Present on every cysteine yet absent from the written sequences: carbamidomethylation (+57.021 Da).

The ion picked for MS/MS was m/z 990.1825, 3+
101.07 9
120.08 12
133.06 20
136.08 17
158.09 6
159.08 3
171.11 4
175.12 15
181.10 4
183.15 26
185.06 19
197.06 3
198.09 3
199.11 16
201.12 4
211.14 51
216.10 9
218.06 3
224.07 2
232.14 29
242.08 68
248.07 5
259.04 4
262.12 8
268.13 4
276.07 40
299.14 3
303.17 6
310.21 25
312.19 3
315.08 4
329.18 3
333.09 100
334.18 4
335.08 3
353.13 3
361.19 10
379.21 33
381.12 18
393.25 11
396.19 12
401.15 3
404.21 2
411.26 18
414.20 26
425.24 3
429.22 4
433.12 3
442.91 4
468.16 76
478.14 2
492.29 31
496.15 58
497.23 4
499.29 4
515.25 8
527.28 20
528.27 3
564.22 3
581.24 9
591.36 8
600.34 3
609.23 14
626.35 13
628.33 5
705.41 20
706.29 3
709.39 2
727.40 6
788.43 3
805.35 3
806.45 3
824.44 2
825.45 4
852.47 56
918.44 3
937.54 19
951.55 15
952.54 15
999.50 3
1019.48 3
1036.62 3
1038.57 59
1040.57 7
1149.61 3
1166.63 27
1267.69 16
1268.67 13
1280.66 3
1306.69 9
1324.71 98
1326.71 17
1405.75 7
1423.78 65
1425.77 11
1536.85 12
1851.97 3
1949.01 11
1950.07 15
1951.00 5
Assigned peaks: b3 333.09, y12 1324.71, a4 468.16, y13 1423.78, y9 1038.57, b4 496.15, y7 852.47, IP internal 211.14, b2 276.07, y3 379.21, y4 492.29, y2 232.14, y10 1166.63, PTSQ internal 414.20, IP-CO internal 183.15, PLV internal 310.21, PTSQI internal 527.28, y6 705.41, CGY internal 381.12, PLVT internal 411.26, imm. Y 136.08, y11 1267.69, TP internal 199.11, y1 175.12, y8 951.55, y18 1950.07, b5 609.23, PTSQIV internal 626.35, y14 1536.85, imm. F 120.08, VFN internal 361.19, a5 581.24, SQ internal 216.10, y12-H2O 1306.69, imm. Q 101.07, y5 591.36, FN internal 262.12, y13-H2O 1405.75, y1-NH3 158.09, a2 248.07, GYI internal 334.18, b3-H2O 315.08, TP-H2O internal 181.10, TP-CO internal 171.11, VT internal 201.12, CG internal 218.06, GT internal 159.08, SQ-H2O internal 198.09, SQI internal 329.18, b6 706.29, y10-NH3 1149.61, b9 1019.48, b8 918.44, y15-NH3++ 824.44, b4-H2O 478.14
Rank 1: DCGYIPLVTPTSQIVGTQSVFNVLFGR (prob. 0.99)
Modified residues: only the fixed ones
Formula: C134H210N34O40S
Theoretical neutral mass: 2967.5164 Da
Precursor error: +3.1 ppm
Bonds covered: 21 of 26
Precursor neutral mass: 2967.526 Da
Residues the ladder does not order: D1-C2, L7-V8, P10-Q13

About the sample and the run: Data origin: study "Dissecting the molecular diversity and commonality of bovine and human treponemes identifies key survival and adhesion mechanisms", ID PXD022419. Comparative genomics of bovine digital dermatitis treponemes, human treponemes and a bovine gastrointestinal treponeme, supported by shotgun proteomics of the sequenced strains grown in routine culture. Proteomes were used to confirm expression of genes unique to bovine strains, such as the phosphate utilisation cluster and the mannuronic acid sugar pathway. Experimental condition: material: cell pellet. Proteins were cut into peptides with trypsin. Measured on Q Exactive.